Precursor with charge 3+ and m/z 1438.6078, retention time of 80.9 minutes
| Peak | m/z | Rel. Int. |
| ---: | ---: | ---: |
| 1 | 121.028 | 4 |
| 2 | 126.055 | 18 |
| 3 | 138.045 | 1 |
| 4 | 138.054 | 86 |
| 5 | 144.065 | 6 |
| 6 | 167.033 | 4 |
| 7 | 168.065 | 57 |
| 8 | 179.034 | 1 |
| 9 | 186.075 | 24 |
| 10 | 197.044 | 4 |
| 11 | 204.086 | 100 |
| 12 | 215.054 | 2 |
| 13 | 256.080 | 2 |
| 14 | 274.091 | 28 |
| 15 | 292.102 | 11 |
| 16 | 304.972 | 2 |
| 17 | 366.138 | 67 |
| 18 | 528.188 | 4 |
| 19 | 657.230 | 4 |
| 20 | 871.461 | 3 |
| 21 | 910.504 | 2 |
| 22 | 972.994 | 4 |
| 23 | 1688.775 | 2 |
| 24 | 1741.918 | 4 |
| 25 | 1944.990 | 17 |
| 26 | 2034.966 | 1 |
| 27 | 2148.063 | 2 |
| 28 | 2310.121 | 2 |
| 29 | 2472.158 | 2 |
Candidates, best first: not identified
Observed mass: 4312.802 Da

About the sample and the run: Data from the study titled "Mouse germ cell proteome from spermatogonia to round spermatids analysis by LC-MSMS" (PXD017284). Sample species: Mus musculus. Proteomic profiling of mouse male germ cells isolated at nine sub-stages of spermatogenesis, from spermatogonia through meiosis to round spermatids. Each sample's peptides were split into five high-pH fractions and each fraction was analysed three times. The sample: material: male germ cells; fraction: fraction 1. Proteins were proteolysed with trypsin. The spectra come from Q Exactive HF, and fragmentation was by HCD.